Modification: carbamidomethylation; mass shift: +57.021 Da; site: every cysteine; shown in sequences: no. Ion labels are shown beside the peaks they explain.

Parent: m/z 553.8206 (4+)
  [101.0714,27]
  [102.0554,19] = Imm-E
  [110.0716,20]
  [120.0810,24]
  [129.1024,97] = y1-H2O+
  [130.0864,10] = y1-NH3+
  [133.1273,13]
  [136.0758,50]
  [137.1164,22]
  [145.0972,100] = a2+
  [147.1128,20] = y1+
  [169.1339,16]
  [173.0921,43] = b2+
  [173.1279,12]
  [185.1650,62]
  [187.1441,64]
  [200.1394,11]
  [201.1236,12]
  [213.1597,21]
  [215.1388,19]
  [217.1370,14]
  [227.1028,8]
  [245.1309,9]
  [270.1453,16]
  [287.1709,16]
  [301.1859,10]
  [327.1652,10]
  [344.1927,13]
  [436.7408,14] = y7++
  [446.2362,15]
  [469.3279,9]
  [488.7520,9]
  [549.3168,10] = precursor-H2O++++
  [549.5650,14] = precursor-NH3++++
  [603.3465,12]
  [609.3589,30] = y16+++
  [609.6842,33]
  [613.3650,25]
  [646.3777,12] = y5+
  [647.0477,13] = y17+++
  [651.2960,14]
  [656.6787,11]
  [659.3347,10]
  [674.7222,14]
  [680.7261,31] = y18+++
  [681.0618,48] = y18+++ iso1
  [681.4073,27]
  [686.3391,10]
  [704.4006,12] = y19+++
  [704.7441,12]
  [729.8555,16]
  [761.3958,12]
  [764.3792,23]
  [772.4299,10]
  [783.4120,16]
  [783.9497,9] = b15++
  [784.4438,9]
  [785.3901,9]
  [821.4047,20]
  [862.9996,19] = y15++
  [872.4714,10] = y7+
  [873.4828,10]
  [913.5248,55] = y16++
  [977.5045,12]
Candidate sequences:
* TATITGTLKRPSLPEEEKLK (prob. 90%)
Elemental formula: C97H170N26O32 | Matched intensity: 41% | Bonds covered: 8 of 19 | Species: Homo sapiens | Neutral mass: 2211.253 Da | Residues the ladder does not order: G6-L13, P14-E15, E16-L19

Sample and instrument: Species of origin: Homo sapiens. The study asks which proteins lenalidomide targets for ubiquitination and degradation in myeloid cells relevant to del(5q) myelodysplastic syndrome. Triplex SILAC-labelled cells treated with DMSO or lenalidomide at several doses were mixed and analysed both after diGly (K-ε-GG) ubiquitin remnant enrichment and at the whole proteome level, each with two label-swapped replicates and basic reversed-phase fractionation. Recorded for this sample: extract: whole proteome; method: triplex SILAC (light/medium/heavy), basic reversed-phase fractionation, Q Exactive; silac mix: light DMSO, medium lenalidomide 1 uM, heavy lenalidomide 10 uM; fraction: 05. Protease for the digest: trypsin. Precursors were fragmented using HCD.